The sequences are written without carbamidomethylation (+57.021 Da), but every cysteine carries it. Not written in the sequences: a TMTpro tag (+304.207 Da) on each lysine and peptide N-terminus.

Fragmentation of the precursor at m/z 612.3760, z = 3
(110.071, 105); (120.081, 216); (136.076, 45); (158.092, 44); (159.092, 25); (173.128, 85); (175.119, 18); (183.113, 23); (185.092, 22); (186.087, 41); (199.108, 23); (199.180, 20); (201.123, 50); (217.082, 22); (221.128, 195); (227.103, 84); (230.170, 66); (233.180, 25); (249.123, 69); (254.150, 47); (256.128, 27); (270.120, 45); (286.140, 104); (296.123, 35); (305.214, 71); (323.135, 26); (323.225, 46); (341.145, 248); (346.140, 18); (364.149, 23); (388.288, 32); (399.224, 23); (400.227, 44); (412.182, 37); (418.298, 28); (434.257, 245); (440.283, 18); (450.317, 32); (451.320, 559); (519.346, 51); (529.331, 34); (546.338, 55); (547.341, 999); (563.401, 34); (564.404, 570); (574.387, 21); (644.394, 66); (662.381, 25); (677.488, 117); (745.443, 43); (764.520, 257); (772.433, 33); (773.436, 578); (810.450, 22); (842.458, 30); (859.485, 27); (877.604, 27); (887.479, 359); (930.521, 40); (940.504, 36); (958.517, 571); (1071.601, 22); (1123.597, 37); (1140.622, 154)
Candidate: ELPENALSILK (very high, 99%)
PTMs: only the fixed ones
Mass error: +0.0 ppm
Cleavages seen: 10 of 10
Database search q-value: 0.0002
Residues whose order the peaks leave open: none
Explained peaks: 158.092 -> int. NA-CO | 173.128 -> int. LS-CO | 183.113 -> int. LS-H2O | 186.087 -> int. NA | 199.108 -> int. PE-CO | 201.123 -> int. LS | 227.103 -> int. PE | 305.214 -> intact tag | 323.135 -> int. PEN-H2O | 341.145 -> int. PEN | 412.182 -> int. PENA | 434.257 -> b1 | 451.320 -> y1 | 519.346 -> a2 | 529.331 -> b2-H2O | 547.341 -> b2 | 564.404 -> y2 | 644.394 -> b3 | 677.488 -> y3 | 745.443 -> a4 | 764.520 -> y4 | 773.436 -> b4 | 859.485 -> a5 | 877.604 -> y5 | 887.479 -> b5 | 930.521 -> a6 | 940.504 -> b6-H2O | 958.517 -> b6 | 1071.601 -> b7 | 1140.622 -> b8-H2O

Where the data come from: Organism(s): Rattus norvegicus. The sample: material: hippocampus; time: young adult (8 weeks old at start); tmt mix: ethanol gavage and water gavage rats; fraction: 7. Digestion protease: trypsin. Instrument = Q Exactive HF.